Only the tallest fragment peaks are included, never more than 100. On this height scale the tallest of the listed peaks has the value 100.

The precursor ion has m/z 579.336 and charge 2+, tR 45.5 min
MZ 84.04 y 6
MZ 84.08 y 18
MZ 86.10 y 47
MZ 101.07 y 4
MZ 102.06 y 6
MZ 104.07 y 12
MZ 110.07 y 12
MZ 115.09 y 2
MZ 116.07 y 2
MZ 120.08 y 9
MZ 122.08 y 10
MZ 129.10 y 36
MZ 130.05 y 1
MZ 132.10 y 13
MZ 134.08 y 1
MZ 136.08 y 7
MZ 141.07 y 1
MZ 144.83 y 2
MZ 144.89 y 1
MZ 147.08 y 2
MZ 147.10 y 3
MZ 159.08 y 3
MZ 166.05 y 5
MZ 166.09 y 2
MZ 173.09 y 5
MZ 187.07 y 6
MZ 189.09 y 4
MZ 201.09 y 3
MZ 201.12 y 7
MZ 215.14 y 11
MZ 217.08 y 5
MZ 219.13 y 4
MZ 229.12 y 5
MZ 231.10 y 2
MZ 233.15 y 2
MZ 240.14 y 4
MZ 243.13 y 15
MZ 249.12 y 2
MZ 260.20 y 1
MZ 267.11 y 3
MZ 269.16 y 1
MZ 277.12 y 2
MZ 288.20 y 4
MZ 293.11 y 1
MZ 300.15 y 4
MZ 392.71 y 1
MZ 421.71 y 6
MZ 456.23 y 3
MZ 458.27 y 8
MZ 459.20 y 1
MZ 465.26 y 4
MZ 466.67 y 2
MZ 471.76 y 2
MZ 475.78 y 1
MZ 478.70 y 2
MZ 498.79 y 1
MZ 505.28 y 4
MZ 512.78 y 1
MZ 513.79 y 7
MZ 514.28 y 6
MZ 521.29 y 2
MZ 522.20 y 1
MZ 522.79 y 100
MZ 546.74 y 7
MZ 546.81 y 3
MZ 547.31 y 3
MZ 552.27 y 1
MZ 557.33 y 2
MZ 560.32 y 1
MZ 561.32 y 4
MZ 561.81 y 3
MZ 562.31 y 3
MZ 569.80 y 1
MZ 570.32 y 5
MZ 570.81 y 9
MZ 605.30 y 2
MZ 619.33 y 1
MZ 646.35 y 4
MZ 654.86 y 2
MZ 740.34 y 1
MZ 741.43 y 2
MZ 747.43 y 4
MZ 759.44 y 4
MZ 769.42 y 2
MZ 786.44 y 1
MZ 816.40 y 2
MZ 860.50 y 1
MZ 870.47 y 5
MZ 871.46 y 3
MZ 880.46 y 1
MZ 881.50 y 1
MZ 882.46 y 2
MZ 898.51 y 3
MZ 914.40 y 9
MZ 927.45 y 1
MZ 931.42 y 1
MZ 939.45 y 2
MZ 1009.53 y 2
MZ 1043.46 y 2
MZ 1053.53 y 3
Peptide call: LERLTQERI (prob. 99%)
PTMs: none; Monoisotopic mass: 1156.6564 Da; Explained intensity: 45%; Cleavages seen: 7 of 8; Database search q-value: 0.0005; Residues whose order the peaks leave open: T5-Q6
Annotated peaks: [(84.04, "immonium E-H2O"), (86.10, "immonium L/I"), (101.07, "immonium Q"), (102.06, "immonium E"), (132.10, "y1"), (215.14, "a2"), (243.13, "b2"), (288.20, "y2"), (458.27, "y7^2"), (505.28, "b8-NH3^2"), (513.79, "b8^2"), (514.28, "y8-NH3^2"), (522.79, "y8^2"), (646.35, "y5"), (741.43, "b6"), (759.44, "y6"), (870.47, "b7"), (898.51, "y7-NH3")]

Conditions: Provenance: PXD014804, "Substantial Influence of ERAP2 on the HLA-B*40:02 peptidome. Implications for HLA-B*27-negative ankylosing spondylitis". The sample comes from Homo sapiens. Recorded for this sample: strain: HMy2.C1R transfected with HLA-B*40:02; material: B lymphoblastoid cells; extract: HLA class I-bound peptides (W6/32 immunoaffinity, acid elution). Proteolytic digestion was not part of the sample preparation. Run on Q Exactive, fragmented with HCD.